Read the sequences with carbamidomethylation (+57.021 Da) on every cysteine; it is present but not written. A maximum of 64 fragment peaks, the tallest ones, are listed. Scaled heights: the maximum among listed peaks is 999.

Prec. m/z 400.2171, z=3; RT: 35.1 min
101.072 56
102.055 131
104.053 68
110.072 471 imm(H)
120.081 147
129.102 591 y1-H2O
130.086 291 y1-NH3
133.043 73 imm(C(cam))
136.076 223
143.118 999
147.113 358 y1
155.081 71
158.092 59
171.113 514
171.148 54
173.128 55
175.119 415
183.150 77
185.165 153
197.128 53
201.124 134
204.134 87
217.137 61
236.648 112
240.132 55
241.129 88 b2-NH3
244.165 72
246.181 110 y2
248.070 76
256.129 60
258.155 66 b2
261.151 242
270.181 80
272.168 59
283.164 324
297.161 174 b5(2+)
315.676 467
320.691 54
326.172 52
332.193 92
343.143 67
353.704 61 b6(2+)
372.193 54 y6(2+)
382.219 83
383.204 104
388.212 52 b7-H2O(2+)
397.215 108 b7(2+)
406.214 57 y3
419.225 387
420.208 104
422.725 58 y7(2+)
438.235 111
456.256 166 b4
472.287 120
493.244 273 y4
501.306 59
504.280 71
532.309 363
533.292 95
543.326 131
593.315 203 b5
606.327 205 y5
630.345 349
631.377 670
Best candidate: TRPTHLSCVK
Estimated confidence: very high, 99%
Mods: only the fixed ones | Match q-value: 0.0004 | Source protein: Microtubule-associated protein 2 (MAP2, P11137) | Residues: 1494-1503 | Measured neutral mass: 1197.629 Da | Cleavage: one end was not made by the enzyme | Order not shown by the fragments: T1-R2

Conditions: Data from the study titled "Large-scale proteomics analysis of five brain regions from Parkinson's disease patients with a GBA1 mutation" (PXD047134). The biological material was derived from Homo sapiens. Conditions of this sample: material: brain tissue; clinical group: idiopathic Parkinson's disease. The enzyme used for digestion was trypsin. Run on Q Exactive HF, fragmented with HCD.